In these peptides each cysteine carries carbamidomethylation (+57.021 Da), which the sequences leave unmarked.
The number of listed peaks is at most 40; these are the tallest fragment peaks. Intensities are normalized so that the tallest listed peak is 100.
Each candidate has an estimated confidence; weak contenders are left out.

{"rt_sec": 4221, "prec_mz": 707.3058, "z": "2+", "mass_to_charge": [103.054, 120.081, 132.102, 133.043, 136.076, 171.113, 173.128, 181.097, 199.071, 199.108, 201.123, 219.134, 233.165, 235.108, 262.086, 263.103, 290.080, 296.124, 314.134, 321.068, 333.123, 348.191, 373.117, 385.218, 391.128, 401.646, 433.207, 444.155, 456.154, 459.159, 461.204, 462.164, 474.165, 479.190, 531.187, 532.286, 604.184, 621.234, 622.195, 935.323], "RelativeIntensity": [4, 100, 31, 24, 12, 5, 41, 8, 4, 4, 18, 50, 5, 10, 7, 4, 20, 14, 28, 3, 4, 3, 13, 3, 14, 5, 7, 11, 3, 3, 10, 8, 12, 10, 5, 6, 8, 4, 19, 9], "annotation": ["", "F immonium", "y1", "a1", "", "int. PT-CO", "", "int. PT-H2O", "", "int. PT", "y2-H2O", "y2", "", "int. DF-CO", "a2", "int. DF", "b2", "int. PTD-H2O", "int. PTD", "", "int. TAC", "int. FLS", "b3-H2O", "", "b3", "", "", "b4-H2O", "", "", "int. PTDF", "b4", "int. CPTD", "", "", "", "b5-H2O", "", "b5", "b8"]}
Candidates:
1. CETACPTDFLSI (99%)
Elemental formula: C59H92N14O22S2
Mass error: +1.3 ppm
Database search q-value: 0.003
Species: Synechococcus elongatus
Order not fixed by the main ion series: C1-E2, P6-D8, F9-L10

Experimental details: Species: Synechococcus elongatus PCC 7942 = FACHB-805. Sample details: strain: PCC 7942; material: isolated thylakoid membranes; genotype: wild type; medium: BG11; treatment: growth light (40 µmol photons m-2 s-1); time: 14 days. Proteolysis: trypsin. Acquisition instrument: Q Exactive.